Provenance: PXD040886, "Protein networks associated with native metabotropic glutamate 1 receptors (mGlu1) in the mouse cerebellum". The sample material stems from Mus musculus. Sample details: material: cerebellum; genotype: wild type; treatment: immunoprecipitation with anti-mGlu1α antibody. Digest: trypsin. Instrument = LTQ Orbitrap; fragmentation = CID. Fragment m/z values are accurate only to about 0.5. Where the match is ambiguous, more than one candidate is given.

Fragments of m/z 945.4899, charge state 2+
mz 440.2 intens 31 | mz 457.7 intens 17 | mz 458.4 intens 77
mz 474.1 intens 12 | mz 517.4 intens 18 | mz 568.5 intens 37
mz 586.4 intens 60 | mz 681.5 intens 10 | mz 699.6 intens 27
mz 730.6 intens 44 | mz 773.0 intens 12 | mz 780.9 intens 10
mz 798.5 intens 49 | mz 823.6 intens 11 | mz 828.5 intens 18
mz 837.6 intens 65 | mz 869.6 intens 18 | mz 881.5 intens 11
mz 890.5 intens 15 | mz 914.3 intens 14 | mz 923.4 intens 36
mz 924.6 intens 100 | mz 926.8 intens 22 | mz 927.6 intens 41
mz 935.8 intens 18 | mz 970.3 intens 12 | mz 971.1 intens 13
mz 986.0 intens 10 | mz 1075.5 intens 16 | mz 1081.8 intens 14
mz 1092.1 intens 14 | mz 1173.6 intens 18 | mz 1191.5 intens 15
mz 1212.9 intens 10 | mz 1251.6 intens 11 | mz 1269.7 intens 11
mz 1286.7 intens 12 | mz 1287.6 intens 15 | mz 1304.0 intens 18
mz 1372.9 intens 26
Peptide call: TN(+0.98)ETAC(+57.02)NQTAVIKPLTK, probability 0.95
Modified residues: deamidation on N2 and carbamidomethylation on C6 | Formula: C79H136N22O29S | Calculated monoisotopic mass: 1888.9564 Da | Explained intensity: 44% | Cleavages seen: 8 of 16 | Protein match: Metabotropic glutamate receptor 1 (Grm1, P97772) | Position in protein: 919-935 | Neutral mass: 1888.965 Da | Order not fixed by the main ion series: T1-N2, T4-A5, C6-T9, P14-K17
Peak labels: 458.4 (y4), 586.4 (y5), 681.5 (y6-H2O), 699.6 (y6), 773.0 (y14^2), 798.5 (y7), 828.5 (y15-H2O^2), 837.6 (y15^2), 869.6 (y8), 1075.5 (b10-NH3), 1081.8 (y10-NH3), 1191.5 (b11), 1286.7 (b12-H2O), 1287.6 (b12-NH3), 1372.9 (y12)